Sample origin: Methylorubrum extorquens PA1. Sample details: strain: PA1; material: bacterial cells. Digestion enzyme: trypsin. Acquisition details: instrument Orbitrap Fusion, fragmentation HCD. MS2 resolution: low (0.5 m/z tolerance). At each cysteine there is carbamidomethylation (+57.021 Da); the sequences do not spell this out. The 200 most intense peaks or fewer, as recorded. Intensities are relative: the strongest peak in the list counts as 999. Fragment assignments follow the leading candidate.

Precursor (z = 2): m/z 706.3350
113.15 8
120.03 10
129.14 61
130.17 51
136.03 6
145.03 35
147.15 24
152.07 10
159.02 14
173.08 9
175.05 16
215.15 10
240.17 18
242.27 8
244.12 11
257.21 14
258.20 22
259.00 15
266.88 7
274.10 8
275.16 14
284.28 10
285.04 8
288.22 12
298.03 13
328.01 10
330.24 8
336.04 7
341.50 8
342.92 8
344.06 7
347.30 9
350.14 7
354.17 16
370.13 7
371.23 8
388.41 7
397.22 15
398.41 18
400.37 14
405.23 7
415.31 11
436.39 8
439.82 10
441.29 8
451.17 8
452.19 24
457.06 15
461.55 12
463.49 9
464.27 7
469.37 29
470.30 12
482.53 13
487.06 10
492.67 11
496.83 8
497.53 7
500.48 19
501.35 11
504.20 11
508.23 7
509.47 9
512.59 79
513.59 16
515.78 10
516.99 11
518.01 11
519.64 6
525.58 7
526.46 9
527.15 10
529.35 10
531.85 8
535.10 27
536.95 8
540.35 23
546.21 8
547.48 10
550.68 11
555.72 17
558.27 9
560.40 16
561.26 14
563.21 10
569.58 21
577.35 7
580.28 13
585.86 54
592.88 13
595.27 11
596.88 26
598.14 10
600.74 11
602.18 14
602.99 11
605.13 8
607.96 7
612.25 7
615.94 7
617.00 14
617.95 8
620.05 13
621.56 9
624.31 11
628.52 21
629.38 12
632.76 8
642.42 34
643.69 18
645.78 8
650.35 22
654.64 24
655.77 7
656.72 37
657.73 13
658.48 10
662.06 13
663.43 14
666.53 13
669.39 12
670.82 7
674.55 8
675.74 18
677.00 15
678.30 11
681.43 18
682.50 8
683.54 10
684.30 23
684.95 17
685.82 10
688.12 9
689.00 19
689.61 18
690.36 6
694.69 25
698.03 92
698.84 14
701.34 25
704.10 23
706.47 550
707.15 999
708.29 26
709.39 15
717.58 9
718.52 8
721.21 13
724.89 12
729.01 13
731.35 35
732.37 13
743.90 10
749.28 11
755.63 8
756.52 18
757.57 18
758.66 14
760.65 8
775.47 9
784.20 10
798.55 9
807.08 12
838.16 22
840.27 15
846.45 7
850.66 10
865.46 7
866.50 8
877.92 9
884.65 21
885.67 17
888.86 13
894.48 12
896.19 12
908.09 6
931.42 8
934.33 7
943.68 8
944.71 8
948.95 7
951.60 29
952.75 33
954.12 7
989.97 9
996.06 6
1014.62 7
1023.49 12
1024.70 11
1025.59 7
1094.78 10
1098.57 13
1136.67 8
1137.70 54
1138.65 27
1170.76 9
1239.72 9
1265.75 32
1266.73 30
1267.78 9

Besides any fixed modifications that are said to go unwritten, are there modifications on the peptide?
No modifications to list.

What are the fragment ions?
y8 2+ (512.59); b10 (1137.70); b7 (731.35); y7 (952.75); b11 (1265.75); b11 isotope (1266.73); b9 (951.60); y9 (1138.65); y5 (681.43); b7 isotope (732.37); b8 (894.48); y10 (1239.72); y5 isotope (682.50)

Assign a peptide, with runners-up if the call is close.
{"TATDARDYGWQK": "high, 99%"}

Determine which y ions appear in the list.
y5, y7, y8, y9 and y10.

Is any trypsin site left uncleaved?
The sequence shows 1: after R6.

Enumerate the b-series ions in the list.
b7, b8, b9, b10 and b11.